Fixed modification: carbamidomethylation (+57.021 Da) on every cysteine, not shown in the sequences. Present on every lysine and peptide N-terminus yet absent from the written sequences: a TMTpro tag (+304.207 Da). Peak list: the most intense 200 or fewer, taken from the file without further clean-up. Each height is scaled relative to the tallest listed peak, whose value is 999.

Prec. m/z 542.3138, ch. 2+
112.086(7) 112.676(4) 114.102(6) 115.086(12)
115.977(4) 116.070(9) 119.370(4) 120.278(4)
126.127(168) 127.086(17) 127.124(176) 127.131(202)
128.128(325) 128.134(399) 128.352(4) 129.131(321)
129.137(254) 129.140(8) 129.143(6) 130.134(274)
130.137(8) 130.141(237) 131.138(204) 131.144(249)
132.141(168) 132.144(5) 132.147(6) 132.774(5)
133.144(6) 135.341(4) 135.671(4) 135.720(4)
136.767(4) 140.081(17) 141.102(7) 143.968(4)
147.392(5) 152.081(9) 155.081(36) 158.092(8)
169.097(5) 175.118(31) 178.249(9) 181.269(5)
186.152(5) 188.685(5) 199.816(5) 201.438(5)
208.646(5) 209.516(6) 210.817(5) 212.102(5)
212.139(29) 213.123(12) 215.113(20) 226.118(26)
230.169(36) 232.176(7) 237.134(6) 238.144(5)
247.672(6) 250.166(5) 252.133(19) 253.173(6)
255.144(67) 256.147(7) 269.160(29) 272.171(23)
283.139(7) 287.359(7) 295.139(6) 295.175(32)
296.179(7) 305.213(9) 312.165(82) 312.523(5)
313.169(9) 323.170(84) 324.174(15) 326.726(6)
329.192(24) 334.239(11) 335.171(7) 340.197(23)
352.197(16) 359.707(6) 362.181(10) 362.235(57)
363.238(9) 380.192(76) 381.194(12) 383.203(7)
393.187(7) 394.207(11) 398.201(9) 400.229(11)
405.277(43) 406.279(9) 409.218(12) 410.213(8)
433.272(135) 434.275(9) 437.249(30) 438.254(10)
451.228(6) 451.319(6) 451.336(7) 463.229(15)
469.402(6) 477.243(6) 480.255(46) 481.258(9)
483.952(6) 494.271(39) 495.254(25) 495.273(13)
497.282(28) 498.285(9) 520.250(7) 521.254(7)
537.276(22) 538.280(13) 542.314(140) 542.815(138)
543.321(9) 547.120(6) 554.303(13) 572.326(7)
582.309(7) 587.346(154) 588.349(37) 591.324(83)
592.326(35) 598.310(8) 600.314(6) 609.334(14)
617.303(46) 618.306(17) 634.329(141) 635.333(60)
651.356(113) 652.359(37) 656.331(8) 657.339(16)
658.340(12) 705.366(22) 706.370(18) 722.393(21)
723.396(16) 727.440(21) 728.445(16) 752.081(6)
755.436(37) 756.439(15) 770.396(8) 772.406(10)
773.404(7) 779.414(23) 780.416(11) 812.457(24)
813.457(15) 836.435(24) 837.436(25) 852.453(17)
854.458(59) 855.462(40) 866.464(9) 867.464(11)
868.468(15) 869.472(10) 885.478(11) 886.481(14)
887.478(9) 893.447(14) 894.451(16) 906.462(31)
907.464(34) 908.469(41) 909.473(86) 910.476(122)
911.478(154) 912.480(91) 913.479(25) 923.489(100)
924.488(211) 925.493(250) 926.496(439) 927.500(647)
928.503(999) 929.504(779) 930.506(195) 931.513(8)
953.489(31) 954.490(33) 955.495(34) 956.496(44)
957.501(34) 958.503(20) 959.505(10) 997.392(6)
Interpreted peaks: {"175.118": "y(1)", "272.171": "y(2)", "329.192": "y(3)", "400.229": "y(4)", "497.282": "y(5)", "554.303": "y(6)", "651.356": "y(7)", "722.393": "y(8)", "362.235": "b(1)", "433.272": "b(2)", "587.346": "b(4)", "755.436": "b(6)", "812.457": "b(7)", "158.092": "y(1)-NH3", "255.144": "y(2)-NH3", "312.165": "y(3)-NH3", "383.203": "y(4)-NH3", "480.255": "y(5)-NH3", "537.276": "y(6)-NH3", "634.329": "y(7)-NH3", "705.366": "y(8)-NH3", "334.239": "a(1)", "405.277": "a(2)", "727.440": "a(6)", "542.314": "precursor++", "226.118": "internal APG", "252.133": "internal PGP", "283.139": "internal GPAG", "323.170": "internal APGP", "380.192": "internal PGPAG", "477.243": "internal PGPAGP", "112.086": "Imm-R-NH3", "305.213": "intact tag", "126.127": "tag reporter", "127.124": "tag reporter", "127.131": "tag reporter", "128.128": "tag reporter", "128.134": "tag reporter", "129.131": "tag reporter", "129.137": "tag reporter", "129.140": "tag reporter", "129.143": "tag reporter", "130.134": "tag reporter", "130.137": "tag reporter", "130.141": "tag reporter", "131.138": "tag reporter", "131.144": "tag reporter", "132.141": "tag reporter", "132.144": "tag reporter", "132.147": "tag reporter", "133.144": "tag reporter", "256.147": "y(2)-NH3 isotope", "313.169": "y(3)-NH3 isotope", "324.174": "internal APGP isotope", "363.238": "b(1) isotope", "381.194": "internal PGPAG isotope", "406.279": "a(2) isotope", "434.275": "b(2) isotope", "481.258": "y(5)-NH3 isotope", "498.285": "y(5) isotope", "538.280": "y(6)-NH3 isotope", "542.815": "precursor++ isotope", "543.321": "precursor++ 2nd isotope", "588.349": "b(4) isotope", "635.333": "y(7)-NH3 isotope", "652.359": "y(7) isotope", "706.370": "y(8)-NH3 isotope", "723.396": "y(8) isotope", "728.445": "a(6) isotope", "756.439": "b(6) isotope", "813.457": "b(7) isotope"}
Proposed peptide: GAPGPAGPR - 99%
Mods: only the fixed ones; Formula: C41[13C]7H79N13[15N]2O13; Calculated monoisotopic mass: 1082.6157 Da; Mass error: -2.5 ppm; Explained intensity: 46%; Bond coverage: 8 of 8; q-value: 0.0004; Precursor neutral mass: 1082.613 Da; Residues the ladder does not order: none

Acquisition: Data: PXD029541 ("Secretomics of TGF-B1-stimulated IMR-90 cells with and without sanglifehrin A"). Species sampled: Homo sapiens. Experimental condition: strain: IMR-90; material: lung fibroblast culture supernatant (secretome); method: TMT multiplexed, Orbitrap Fusion Lumos; extract: tryptic peptides. Enzyme: trypsin.